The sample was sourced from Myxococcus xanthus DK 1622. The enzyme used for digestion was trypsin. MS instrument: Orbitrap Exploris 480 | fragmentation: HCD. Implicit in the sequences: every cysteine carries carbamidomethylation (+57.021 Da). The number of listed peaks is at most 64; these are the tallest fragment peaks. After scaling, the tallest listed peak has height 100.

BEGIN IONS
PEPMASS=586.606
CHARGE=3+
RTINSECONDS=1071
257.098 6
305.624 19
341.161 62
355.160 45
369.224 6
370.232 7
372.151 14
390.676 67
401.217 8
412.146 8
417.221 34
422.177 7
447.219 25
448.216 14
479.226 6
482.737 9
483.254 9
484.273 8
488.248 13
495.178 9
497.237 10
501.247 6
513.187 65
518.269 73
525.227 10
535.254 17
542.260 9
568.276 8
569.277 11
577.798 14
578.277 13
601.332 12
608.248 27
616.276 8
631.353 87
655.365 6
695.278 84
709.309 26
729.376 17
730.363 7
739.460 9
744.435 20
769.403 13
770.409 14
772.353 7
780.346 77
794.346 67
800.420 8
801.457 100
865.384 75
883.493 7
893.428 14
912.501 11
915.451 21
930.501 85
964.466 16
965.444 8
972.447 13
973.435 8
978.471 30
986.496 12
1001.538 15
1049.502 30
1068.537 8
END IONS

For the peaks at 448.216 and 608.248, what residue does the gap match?
Observed 160.032, residue mass 160.031, matched to cysteine (C) with carbamidomethylation.

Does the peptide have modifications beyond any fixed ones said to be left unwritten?
No.

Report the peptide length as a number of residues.
It contains 17 residues.

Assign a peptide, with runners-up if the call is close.
HGASCPVAIAVSCSADR
Posterior probability: 0.99

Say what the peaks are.
b(5)^2: 257.10
b(6)^2: 305.62
b(7)^2: 355.16
b(8)^2: 390.68
b(9)^2: 447.22
y(4): 448.22
b(10)^2: 482.74
b(5)-H2O: 495.18
b(5): 513.19
y(5): 608.25
y(6): 695.28
b(7): 709.31
b(8): 780.35
y(7): 794.35
y(8): 865.38
b(9): 893.43
b(10): 964.47
y(9): 978.47
y(10): 1049.50
Likely interfering peptide: NGAEGLLTGANR (2+, m/z 586.80): b(4) 372.15, y(4) 417.22, y(5) 518.27, b(6) 542.26, y(6) 631.35, y(7) 744.44, y(8) 801.46, y(9) 930.50, y(10) 1001.54